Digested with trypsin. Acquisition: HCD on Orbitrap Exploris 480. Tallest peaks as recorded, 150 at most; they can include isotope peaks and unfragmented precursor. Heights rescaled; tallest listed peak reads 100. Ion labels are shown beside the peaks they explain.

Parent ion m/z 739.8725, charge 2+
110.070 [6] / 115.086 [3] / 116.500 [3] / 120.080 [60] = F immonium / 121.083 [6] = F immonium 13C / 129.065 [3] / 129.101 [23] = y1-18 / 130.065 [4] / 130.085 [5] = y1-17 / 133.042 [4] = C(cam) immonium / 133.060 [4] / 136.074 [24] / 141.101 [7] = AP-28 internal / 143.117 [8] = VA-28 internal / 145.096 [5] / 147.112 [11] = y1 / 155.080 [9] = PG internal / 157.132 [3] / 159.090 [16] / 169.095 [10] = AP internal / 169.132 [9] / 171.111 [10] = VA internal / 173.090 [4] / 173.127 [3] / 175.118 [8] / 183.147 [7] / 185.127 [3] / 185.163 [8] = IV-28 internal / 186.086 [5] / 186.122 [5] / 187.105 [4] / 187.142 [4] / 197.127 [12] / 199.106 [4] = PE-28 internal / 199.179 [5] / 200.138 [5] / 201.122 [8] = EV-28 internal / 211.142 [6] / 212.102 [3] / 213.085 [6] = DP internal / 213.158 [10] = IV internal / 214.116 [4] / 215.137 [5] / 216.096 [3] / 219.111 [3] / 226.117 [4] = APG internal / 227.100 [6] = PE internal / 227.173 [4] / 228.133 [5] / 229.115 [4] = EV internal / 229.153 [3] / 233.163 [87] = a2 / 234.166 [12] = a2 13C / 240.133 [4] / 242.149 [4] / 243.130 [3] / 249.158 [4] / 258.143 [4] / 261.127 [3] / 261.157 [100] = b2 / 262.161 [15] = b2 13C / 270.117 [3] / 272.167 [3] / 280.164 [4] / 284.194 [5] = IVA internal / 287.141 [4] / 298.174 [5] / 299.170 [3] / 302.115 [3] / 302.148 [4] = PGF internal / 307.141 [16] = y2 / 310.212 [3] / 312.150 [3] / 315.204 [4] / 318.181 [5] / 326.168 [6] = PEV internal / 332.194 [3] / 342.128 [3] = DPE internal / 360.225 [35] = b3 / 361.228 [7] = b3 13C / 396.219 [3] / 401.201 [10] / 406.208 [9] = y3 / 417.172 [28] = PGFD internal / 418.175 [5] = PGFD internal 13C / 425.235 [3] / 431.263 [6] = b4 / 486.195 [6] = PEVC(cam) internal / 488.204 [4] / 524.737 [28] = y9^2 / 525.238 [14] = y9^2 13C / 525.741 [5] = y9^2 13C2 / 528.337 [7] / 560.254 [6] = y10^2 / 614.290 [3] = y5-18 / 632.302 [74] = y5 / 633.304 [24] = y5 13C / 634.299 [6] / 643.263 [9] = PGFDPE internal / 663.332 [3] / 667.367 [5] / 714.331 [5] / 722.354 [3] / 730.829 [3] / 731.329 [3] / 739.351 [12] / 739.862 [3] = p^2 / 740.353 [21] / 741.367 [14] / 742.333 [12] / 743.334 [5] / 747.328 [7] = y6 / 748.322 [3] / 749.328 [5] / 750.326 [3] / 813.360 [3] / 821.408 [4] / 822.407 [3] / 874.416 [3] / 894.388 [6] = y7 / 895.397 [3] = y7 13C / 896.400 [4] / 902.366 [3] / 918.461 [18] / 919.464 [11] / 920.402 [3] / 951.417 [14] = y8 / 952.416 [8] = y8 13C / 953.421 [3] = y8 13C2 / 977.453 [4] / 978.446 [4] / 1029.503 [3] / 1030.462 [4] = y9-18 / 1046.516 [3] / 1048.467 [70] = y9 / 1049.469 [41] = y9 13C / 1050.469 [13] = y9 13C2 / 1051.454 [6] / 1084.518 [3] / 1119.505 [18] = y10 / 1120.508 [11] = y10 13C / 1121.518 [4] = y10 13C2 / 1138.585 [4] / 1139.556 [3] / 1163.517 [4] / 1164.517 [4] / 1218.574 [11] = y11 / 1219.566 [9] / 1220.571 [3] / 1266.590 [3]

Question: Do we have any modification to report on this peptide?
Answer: Yes. Modification(s): carbamidomethylation on C12.

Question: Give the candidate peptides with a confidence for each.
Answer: FIVAPGFDPEVC(cam)K
ID confidence: 99%

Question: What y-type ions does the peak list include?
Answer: y1, y2, y3, y5, y6, y7, y8, y9, y10 and y11.

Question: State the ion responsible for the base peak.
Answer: At m/z 261.157 the ion is b2, which denotes the first 2 residues (FI), charge 1+.

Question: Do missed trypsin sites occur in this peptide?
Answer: No missed sites.

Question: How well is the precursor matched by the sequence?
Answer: Using the theoretical m/z of 739.8710, one obtains an error of +2.0 ppm.